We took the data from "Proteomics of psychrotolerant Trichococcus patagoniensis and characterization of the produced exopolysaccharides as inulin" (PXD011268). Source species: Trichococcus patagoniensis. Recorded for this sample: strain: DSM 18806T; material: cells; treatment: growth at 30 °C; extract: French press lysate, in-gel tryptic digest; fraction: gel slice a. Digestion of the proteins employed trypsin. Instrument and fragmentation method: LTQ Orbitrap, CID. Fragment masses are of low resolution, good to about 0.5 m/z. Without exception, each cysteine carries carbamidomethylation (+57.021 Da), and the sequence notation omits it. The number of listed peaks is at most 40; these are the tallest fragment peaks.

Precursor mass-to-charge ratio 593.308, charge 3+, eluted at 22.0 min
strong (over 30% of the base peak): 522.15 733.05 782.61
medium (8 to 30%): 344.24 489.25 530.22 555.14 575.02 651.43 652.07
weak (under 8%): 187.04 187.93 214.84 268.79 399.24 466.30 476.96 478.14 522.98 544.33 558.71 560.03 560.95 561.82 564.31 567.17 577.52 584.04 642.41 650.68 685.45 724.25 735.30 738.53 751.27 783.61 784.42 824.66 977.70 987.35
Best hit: DVVYIEKEDNLERR
Estimated probability: 0.99
Modified residues: none | Formula: C76H124N22O27 | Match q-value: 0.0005 | Measured neutral mass: 1776.902 Da
Peak identities: 344.24 is y5++ | 466.30 is y7++ | 530.22 is y8++ | 733.05 is y11++ | 782.61 is y12++ | 522.15 is y12+++ | 187.04 is a2 | 489.25 is b8++ or y11+++ | 555.14 is y13+++ or y4-H2O